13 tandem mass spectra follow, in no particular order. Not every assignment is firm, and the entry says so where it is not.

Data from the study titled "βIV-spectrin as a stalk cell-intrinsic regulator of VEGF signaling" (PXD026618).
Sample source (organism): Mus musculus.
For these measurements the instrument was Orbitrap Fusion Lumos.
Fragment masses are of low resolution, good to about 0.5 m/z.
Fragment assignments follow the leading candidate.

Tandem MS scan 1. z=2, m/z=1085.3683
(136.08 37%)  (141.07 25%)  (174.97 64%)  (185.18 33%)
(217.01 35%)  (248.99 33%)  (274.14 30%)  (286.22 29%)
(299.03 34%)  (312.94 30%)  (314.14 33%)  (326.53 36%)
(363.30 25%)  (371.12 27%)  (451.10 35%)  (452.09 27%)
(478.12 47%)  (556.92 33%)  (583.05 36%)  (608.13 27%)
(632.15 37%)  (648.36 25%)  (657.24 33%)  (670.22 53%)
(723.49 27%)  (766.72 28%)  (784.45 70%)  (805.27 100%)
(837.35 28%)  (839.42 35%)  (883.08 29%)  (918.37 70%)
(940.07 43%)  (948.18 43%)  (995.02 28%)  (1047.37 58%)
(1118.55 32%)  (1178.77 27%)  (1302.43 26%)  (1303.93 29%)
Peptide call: unassigned

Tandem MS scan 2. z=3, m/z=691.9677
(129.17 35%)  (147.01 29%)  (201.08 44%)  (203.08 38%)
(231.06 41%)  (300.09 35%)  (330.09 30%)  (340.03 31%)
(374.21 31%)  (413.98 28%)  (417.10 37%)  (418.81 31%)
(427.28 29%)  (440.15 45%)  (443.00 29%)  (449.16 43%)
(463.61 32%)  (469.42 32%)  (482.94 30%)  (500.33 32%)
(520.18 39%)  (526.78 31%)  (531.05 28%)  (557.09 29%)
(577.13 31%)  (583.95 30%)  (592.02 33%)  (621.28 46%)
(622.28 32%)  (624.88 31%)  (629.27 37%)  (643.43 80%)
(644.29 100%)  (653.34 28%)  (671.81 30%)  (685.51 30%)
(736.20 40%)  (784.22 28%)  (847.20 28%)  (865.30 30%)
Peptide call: unidentified

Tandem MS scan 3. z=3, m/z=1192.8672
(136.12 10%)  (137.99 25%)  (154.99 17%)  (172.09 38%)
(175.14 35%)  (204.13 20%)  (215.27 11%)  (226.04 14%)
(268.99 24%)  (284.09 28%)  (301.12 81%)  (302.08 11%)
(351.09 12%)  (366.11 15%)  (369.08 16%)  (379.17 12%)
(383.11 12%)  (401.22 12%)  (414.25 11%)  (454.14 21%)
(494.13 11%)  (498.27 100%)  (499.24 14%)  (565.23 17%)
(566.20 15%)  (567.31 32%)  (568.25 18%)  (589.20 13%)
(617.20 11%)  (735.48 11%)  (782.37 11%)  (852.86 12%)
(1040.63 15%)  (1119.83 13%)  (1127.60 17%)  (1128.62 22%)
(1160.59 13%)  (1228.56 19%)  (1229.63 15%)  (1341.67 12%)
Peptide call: no peptide assigned

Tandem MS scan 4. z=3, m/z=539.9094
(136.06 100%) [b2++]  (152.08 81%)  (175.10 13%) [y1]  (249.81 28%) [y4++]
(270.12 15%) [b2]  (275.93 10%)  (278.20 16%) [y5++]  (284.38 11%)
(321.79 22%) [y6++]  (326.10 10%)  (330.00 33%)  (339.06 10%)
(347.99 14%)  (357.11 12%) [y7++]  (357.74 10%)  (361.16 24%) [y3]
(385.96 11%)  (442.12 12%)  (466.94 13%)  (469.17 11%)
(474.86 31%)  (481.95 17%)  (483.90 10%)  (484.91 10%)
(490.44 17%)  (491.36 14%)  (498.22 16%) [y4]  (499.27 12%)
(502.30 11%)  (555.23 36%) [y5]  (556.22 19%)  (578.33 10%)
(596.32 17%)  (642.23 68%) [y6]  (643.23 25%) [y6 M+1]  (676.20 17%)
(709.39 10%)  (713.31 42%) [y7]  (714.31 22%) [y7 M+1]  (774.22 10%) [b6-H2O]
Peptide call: RLS[Phospho]S[Phospho]TSLASGHSVR - outside chance; else RLS[Phospho]STS[Phospho]LASGHSVR - outside chance; else RLSS[Phospho]TS[Phospho]LASGHSVR - outside chance; else RLS[Phospho]ST[Phospho]SLASGHSVR - outside chance
Same sequence; the site is what is uncertain.

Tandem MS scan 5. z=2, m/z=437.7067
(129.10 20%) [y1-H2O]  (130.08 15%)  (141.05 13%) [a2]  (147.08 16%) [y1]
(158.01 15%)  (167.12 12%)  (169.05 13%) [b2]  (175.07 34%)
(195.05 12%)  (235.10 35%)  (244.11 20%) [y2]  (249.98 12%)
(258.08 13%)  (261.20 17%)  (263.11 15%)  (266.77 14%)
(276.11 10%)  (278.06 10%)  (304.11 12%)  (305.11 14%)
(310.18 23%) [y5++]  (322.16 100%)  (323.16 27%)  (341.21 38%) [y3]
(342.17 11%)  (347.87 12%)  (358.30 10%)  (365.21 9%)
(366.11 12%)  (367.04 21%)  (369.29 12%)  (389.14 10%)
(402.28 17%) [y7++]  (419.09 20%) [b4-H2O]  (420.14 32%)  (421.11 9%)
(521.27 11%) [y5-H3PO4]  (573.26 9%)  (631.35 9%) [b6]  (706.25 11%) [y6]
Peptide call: APST[Phospho]PPPK - probable
Formula: C36H60N9O14P; Theoretical neutral mass: 873.3997 Da; Residues the ladder does not order: T4-P5

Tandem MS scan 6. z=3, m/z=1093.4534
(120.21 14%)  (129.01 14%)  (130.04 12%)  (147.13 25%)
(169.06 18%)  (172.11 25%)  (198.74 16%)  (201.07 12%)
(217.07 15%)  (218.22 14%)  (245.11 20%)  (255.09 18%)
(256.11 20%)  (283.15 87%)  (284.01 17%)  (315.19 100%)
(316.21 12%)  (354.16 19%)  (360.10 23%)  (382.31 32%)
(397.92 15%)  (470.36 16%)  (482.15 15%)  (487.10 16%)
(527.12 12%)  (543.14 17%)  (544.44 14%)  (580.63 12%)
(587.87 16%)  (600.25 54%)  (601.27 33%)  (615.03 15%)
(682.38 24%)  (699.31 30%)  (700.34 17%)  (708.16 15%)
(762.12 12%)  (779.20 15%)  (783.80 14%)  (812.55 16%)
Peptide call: no confident match

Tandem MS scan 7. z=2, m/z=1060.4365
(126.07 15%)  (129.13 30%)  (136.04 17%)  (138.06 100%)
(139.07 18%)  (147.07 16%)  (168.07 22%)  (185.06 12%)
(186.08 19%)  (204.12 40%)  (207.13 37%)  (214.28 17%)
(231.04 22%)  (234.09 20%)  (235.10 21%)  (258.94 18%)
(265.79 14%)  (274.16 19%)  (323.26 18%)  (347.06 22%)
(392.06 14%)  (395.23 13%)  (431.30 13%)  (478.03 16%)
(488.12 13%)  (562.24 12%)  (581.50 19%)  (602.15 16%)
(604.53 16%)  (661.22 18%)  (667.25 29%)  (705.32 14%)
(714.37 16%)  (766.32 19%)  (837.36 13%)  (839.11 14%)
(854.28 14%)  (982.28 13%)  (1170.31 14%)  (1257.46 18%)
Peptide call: unidentified

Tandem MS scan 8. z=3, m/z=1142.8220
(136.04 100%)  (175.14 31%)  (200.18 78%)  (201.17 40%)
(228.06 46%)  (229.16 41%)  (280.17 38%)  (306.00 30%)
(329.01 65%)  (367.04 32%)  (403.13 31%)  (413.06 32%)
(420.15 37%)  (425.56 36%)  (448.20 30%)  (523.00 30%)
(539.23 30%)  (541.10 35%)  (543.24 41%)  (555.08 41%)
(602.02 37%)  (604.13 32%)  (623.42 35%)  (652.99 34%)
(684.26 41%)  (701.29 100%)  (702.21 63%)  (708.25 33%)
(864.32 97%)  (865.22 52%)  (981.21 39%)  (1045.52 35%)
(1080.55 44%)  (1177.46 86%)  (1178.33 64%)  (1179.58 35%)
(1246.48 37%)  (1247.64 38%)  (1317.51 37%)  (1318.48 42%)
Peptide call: unassigned

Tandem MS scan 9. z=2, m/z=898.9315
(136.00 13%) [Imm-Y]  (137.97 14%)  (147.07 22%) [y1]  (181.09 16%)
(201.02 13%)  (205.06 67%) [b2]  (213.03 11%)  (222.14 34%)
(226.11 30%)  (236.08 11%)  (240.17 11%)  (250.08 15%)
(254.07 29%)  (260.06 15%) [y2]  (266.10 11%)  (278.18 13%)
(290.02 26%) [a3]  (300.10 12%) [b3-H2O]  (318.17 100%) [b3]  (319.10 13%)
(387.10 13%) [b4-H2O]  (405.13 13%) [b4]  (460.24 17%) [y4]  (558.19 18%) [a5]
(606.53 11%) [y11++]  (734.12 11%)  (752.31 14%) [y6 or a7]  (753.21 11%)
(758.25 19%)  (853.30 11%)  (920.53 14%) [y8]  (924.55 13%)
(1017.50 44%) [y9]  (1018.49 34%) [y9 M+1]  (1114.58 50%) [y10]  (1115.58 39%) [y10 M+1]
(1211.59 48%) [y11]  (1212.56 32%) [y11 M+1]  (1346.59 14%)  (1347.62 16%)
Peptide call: M[Oxidation]GLST[Phospho]PPPPAYESIIK - probable; else M[Oxidation]GLS[Phospho]TPPPPAYESIIK - outside chance
Same sequence; the site is what is uncertain.
Formula: C78H126N17O27PS; Theoretical neutral mass: 1795.8467 Da; Residues the ladder does not order: M1-G2, P9-E12, S13-I14

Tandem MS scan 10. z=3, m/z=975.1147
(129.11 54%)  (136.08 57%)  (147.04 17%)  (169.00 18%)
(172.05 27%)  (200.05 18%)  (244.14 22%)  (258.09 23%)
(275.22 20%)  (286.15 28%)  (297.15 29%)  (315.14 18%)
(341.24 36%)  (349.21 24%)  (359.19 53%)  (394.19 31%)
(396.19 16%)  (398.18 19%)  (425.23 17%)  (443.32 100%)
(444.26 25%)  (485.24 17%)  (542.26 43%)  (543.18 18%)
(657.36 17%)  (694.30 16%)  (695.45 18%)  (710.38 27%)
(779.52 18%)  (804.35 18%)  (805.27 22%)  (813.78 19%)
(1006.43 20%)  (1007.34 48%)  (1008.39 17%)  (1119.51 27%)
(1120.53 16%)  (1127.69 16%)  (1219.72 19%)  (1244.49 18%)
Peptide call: none found

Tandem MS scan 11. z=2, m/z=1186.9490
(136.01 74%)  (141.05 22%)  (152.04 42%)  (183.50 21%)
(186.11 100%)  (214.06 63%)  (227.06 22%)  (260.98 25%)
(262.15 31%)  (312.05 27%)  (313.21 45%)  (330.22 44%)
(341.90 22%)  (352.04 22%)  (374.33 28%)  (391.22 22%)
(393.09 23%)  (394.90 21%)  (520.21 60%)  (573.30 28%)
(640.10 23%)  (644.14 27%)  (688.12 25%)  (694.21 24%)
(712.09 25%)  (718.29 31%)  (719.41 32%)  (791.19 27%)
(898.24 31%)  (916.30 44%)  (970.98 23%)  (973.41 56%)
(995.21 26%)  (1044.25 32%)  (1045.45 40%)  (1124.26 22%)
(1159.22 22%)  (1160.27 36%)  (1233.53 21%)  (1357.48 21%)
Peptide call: none found

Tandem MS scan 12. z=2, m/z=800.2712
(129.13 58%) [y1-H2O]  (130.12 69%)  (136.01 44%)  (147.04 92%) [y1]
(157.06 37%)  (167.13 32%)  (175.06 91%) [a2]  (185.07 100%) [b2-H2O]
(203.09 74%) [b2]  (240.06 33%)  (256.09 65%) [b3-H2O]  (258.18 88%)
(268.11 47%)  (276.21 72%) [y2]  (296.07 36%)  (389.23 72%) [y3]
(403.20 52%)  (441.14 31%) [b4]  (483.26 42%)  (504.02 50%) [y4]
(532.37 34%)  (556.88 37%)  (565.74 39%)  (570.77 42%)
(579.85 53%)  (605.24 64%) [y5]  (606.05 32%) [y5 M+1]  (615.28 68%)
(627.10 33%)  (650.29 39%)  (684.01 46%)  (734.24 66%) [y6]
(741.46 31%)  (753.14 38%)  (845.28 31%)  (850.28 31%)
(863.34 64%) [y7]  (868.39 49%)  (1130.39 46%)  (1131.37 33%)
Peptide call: DSAS[Phospho]S[Phospho]EEETDLEK - probable; else DS[Phospho]ASS[Phospho]EEETDLEK - outside chance
Same sequence; the site is what is uncertain.
Formula: C56H92N14O36P2; Theoretical neutral mass: 1598.5274 Da; Residues the ladder does not order: D1-S2, A3-S4, S5-E6

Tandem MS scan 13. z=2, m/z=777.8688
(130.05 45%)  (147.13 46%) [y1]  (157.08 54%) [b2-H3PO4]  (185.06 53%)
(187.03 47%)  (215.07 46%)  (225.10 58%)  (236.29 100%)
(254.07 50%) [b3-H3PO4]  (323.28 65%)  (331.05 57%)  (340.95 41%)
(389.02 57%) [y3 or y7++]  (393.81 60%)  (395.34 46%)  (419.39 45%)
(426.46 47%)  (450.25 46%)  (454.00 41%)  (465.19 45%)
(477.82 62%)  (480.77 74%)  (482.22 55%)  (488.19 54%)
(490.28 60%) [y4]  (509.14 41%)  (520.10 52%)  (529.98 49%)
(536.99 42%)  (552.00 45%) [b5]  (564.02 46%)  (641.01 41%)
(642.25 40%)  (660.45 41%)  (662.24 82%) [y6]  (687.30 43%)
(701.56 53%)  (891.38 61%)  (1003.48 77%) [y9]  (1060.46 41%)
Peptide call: SS[Phospho]PSLLIDGDTLEK - favoured; else S[Phospho]SPSLLIDGDTLEK - outside chance; else SSPS[Phospho]LLIDGDTLEK - outside chance
Same sequence; the site is what is uncertain.